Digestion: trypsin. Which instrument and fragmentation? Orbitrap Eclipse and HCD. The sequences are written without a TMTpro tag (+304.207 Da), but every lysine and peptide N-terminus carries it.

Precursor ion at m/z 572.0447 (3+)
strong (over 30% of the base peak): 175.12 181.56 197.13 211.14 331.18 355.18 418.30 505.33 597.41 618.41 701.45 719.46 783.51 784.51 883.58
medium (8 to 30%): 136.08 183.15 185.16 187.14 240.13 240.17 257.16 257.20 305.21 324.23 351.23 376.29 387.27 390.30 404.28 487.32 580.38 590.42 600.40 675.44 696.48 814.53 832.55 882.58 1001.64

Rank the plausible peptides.
1. ISITLVSVPLIVR, probability 99%

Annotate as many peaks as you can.
y1 (175.12), internal PL-CO (183.15), internal VP (197.13), internal PL (211.14), y2-NH3 (257.16), tag ion (305.21), internal PLI (324.23), y3 (387.27), a1 (390.30), b1 (418.30), b2-H2O (487.32), b2 (505.33), y5-NH3 (580.38), a3 (590.42), y5 (597.41), b3-H2O (600.40), b3 (618.41), y6 (696.48), b4-H2O (701.45), b4 (719.46), y7 (783.51), b5-H2O (814.53), b5 (832.55), y8 (882.58)